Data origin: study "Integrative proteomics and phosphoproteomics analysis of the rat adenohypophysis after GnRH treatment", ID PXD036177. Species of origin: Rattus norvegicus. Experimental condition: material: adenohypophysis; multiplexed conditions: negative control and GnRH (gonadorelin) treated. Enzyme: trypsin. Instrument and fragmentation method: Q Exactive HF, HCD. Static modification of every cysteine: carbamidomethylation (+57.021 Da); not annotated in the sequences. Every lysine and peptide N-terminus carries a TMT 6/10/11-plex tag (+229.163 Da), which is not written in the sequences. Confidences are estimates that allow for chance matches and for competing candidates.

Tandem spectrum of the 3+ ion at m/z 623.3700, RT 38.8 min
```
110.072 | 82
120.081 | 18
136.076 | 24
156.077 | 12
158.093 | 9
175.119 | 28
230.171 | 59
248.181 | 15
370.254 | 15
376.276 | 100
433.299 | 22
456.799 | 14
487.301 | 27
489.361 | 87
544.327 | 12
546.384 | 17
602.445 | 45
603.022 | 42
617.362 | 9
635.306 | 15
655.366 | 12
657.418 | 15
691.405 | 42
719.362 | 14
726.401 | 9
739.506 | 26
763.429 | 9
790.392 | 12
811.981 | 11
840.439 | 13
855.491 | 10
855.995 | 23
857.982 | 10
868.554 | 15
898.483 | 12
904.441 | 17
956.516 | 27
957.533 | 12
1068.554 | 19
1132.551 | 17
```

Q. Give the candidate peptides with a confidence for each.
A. LSNIVRPVASDIQAR [0.99]

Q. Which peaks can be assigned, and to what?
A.
158.093: y_1-NH3+
175.119: y_1+
230.171: whole tag
456.799: b_6++
487.301: y_4+
544.327: b_3+
617.362: prec-H2O+++
657.418: b_4+
691.405: b_11++
763.429: y_14++
811.981: b_13++
956.516: y_9+

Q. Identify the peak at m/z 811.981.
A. At m/z 811.981: b_13++, corresponding to the first 13 residues (LSNIVRPVASDIQ), charge 2+.

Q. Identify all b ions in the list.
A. b3, b4, b6, b11 and b13.

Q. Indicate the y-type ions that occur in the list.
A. y1, y4, y9 and y14.